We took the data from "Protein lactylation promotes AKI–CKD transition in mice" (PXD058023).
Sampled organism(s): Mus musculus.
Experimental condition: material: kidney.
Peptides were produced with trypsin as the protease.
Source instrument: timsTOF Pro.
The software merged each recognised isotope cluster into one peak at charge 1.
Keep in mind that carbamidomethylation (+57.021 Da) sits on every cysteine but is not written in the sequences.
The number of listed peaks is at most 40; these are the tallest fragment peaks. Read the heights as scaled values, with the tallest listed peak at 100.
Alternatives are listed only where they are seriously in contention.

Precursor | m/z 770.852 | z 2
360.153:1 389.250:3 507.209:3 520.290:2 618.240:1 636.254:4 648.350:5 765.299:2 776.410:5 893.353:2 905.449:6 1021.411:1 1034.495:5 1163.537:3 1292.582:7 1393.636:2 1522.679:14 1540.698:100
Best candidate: FTEEEEQQMK[+86.0368]R (confidence 90%)
Modifications: hydroxyisobutyrylation on K10
Formula: C64H101N17O25S
Calculated monoisotopic mass: 1539.6875 Da
Explained intensity: 92%
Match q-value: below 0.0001
Source protein: Proline dehydrogenase 1, mitochondrial (Prodh, Q9WU79)
Organism: Mus musculus
Observed mass: 1539.689 Da
What each peak is:
389.250	y2
520.290	y3
648.350	y4
776.410	y5
905.449	y6
1034.495	y7
1163.537	y8
1292.582	y9
1393.636	y10
507.209	b4
636.254	b5
765.299	b6
893.353	b7
1021.411	b8
360.153	b3-H2O
618.240	b5-H2O
1540.698	precursor